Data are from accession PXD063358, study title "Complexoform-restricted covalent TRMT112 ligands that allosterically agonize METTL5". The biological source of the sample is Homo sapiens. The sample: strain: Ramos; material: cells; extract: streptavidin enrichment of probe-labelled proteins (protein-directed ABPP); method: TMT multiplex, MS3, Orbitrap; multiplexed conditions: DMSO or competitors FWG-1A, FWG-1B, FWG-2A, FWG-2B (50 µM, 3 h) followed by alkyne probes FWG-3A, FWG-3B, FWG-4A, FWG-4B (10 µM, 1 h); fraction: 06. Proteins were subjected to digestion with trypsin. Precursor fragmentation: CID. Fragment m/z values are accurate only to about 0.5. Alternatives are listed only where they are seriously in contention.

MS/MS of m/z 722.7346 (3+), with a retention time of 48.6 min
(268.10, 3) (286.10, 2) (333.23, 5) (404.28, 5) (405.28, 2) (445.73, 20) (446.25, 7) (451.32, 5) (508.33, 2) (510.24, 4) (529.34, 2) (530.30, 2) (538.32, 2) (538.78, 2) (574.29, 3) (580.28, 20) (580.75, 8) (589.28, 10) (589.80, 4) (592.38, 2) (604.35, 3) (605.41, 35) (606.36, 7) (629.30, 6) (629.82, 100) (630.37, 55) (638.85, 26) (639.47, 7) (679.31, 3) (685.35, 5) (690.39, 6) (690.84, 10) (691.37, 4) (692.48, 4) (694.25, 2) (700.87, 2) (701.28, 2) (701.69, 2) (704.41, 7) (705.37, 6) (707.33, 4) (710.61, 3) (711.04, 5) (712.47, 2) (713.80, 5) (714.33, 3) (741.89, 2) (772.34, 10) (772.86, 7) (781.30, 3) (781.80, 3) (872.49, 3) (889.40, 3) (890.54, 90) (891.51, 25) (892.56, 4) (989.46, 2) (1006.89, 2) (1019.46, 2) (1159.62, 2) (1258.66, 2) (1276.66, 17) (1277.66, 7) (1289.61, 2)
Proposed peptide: [TMTpro]-ELSGGAEAGTVPTSPGK[TMTpro]
Estimated confidence: very strong, 99%
Close rivals: none close
Elemental formula: C81[13C]14H158N20[15N]4O32
Precursor error: -0.2 ppm
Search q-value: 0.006
What each peak is: 451.32 [y1+], 508.33 [y2+], 605.41 [y3+], 692.48 [y4+], 890.54 [y6+], 445.73 [y6++], 574.29 [y9++], 1019.46 [b8+], 510.24 [b8++], 538.78 [b9++], 589.28 [b10++], 1276.66 [b11+], 638.85 [b11++], 872.49 [y6-H2O+], 1159.62 [b10-H2O+], 580.28 [b10-H2O++], 1258.66 [b11-H2O+], 629.82 [b11-H2O++], 772.34 [b14-H2O++], 891.51 [y6+ isotope], 1277.66 [b11+ isotope]